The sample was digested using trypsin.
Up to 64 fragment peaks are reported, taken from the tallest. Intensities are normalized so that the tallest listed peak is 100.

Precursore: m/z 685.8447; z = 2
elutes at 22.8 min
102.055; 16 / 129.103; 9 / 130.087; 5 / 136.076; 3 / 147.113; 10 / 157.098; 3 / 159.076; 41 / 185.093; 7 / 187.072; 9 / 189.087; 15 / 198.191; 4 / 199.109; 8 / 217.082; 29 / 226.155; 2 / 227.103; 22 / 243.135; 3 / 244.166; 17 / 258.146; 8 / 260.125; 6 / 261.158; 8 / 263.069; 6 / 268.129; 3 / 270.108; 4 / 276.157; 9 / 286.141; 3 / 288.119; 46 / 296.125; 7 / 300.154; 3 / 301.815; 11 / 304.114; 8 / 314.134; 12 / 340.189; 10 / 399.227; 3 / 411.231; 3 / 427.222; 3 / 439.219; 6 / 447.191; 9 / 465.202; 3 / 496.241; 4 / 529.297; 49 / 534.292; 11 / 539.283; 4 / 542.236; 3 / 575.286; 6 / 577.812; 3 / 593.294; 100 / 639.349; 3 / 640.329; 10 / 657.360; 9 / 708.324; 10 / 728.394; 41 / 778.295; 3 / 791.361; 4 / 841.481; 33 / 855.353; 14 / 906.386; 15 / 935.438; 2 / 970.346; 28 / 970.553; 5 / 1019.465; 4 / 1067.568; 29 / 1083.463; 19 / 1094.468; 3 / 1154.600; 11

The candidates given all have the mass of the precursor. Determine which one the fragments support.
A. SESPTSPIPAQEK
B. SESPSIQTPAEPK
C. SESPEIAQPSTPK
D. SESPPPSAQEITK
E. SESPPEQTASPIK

The answer is C, SESPEIAQPSTPK.

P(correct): 99%
Peaks accounted for: y5 529.297, y7 728.394, y8 841.481, y10 1067.568, b2 217.082, y2 244.166, imm(E) 102.055, a2 189.087, int(ESP) 314.134, y10++ 534.292, y11 1154.600, int(PEI) 340.189, y6-NH3 640.329, y1 147.113, y1-H2O 129.103, y6 657.360, b3 304.114, int(ESP-H2O) 296.125, y1-NH3 130.087, int(PEIAQ) 539.283, y6-H2O 639.349, int(SPEI) 427.222, int(PST) 286.141, int(PST-H2O) 268.129, y11++ 577.812, y2-H2O 226.155
Apparently also in the isolation window: TGELDM(ox)DPGYEK, charge 2, m/z 685.79; its peaks: b2 159.076, y2 276.157, b3 288.119, y3 439.219, y4 496.241, y5 593.294, y6 708.324, b7 778.295, y7 855.353, y9 1083.463